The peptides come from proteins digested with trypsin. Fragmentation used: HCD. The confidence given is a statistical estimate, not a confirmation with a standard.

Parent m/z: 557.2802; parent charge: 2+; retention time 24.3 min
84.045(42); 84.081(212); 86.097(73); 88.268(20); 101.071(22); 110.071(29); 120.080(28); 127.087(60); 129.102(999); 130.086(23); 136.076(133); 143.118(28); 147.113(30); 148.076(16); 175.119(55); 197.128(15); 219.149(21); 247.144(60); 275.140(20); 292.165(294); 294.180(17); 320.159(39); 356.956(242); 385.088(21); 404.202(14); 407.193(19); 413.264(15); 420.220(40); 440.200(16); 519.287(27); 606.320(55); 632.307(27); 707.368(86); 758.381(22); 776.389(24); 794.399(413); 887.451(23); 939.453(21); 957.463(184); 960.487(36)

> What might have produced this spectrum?
[Carbamidomethyl]-VYSTSVTGSR (confidence 85%)

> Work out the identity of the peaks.
a1 = 129.102, imm(Y) = 136.076, y1 = 175.119, a2 = 292.165, b2 = 320.159, b3 = 407.193, y4 = 420.220, y5 = 519.287, y6 = 606.320, y7 = 707.368, y8-18 = 776.389, y8 = 794.399, y9 = 957.463

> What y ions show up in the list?
y1, y4, y5, y6, y7, y8 and y9.

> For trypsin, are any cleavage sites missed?
None were missed.

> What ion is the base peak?
The annotation at m/z 129.102 is a1, which stands for the first residue (V), charge 1+, minus CO.

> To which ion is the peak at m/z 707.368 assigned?
Peak at m/z 707.368, assigned y7: the last 7 residues (TSVTGSR), charge 1+.